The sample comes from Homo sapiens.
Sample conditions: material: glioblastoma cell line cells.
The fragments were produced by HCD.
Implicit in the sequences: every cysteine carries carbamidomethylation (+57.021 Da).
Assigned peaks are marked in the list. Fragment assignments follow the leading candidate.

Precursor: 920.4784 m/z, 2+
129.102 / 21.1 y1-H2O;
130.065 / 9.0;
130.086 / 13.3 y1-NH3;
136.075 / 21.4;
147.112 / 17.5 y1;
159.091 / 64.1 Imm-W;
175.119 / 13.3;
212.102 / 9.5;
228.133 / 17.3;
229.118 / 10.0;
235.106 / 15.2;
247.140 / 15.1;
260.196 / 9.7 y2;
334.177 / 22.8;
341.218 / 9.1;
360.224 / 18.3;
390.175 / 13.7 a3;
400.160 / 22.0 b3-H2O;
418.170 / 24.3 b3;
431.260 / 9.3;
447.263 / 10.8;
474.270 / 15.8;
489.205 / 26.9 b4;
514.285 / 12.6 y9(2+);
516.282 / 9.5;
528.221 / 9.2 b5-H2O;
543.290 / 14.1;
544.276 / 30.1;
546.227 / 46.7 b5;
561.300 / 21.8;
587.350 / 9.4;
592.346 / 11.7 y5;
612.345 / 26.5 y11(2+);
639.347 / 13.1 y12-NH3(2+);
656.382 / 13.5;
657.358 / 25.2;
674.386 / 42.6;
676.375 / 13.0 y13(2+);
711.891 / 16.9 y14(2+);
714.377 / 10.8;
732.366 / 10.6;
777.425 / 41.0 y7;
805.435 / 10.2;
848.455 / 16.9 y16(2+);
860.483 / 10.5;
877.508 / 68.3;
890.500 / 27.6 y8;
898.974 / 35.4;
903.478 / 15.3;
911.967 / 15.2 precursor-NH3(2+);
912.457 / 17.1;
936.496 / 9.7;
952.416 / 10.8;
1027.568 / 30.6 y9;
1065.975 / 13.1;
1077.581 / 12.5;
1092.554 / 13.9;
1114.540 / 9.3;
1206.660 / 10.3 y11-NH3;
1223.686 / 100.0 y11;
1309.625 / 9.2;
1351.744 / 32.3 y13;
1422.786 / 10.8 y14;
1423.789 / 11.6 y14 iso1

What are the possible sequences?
{"[+43.0058]-TSWAGAPVHLGQGQFLK": "99%"}

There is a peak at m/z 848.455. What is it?
That's y16(2+) at m/z 848.455, in other words the last 16 residues (SWAGAPVHLGQGQFLK), charge 2+.

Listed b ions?
b3, b4 and b5.

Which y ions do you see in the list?
y1, y2, y5, y7, y8, y9, y11, y13, y14 and y16.

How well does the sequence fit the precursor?
Referenced to the computed m/z of 920.4787, the error is -0.3 ppm.